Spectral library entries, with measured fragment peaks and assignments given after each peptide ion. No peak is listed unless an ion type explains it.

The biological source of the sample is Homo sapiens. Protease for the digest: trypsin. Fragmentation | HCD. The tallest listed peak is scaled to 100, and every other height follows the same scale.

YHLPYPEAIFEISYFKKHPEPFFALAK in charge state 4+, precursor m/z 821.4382
(120.082 29) imm F | (129.103 11) y1-H2O | (136.077 14) imm Y | (227.104 14) PE internal
(233.130 24) PY-CO internal | (261.125 12) PY internal | (273.136 10) a2 | (298.142 13) PEA internal
(301.131 100) b2 | (414.216 89) b3 | (486.239 14) b8^2 | (510.284 8) y9^2
(671.349 7) PYPEAI internal | (674.335 13) b5 | (733.730 9) y18^3 | (793.465 17) y7
(861.976 10) y14^2 | (870.471 29) y22^3 | (900.434 10) b7 | (905.497 17) y15^2
(957.180 29) y24^3 | (962.035 15) y16^2 | (971.467 24) b8 | (994.875 16) y25^3
(995.205 37) y25^3+i | (1019.563 24) y9 | (1026.560 17) y17^2 | (1084.555 16) b9
(1100.091 25) y18^2 | (1156.627 15) y10 | (1305.209 28) y22^2
Probability correct: 0.99

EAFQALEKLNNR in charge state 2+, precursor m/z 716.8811
(120.081 34) imm F | (173.092 18) a2 | (175.119 20) y1 | (183.076 16) b2-H2O
(200.103 7) QA internal | (201.087 41) b2 | (276.134 38) FQ internal | (330.145 16) b3-H2O
(347.171 28) AFQ internal | (348.155 11) b3 | (386.178 7) y3-NH3 | (403.204 20) y3
(458.203 15) b4-H2O | (476.213 7) b4 | (479.277 8) y8^2 | (516.289 36) y4
(529.240 14) b5-H2O | (534.301 13) y9-H2O^2 | (534.794 18) y9-NH3^2 | (547.250 11) b5
(616.841 13) y10^2 | (644.383 52) y5 | (707.877 9) parent-H2O^2 | (755.415 8) y6-H2O
(756.399 7) y6-NH3 | (773.426 66) y6 | (869.484 9) y7-NH3 | (886.510 73) y7
(940.520 8) y8-NH3 | (957.547 100) y8 | (1068.580 17) y9-NH3 | (1085.605 38) y9
(1232.671 8) y10
Probability correct: 0.99

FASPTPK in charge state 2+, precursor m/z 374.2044
(120.081 100) imm F | (129.102 9) y1-H2O | (147.112 8) y1 | (191.117 37) a2
(199.107 4) PT internal | (219.112 17) b2 | (226.154 8) y2-H2O | (244.165 41) y2
(256.148 6) y5-H2O^2 | (306.144 2) b3 | (345.213 6) y3 | (424.256 9) y4-H2O
(442.265 7) y4 | (511.286 5) y5-H2O | (529.297 42) y5 | (582.322 9) y6-H2O
(600.334 28) y6
Probability correct: 0.99

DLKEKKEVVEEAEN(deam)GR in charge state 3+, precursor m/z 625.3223
(102.056 15) imm E | (158.093 9) y1-NH3 | (175.120 25) y1 | (201.124 100) a2
(229.118 20) b2 | (232.140 93) y2 | (240.135 35) KE-H2O internal | (258.145 7) KE internal
(347.169 23) y3 | (371.728 7) b6^2 | (476.209 17) y4 | (485.785 17) b8^2
(547.248 47) y5 | (658.279 7) y6-H2O | (676.287 46) y6 | (742.445 15) b6
(787.321 13) y7-H2O | (805.331 72) y7 | (904.406 54) y8 | (970.545 7) b8
(1003.457 17) y9
Probability correct: 0.99

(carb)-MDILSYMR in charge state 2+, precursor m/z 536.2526
(136.076 10) imm Y | (147.059 9) a1 | (158.092 4) y1-NH3 | (175.119 26) y1
(199.180 7) IL-CO internal | (201.123 6) LS internal | (227.175 5) IL internal | (251.102 5) SY internal
(262.085 13) a2 | (289.132 15) y2-NH3 | (290.080 100) b2 | (306.159 6) y2
(375.169 10) a3 | (403.163 17) b3 | (452.195 7) y3-NH3 | (469.222 13) y3
(539.226 6) y4-NH3 | (556.254 64) y4 | (652.310 4) y5-NH3 | (669.338 77) y5
(782.421 60) y6 | (897.448 48) y7
Probability correct: 0.99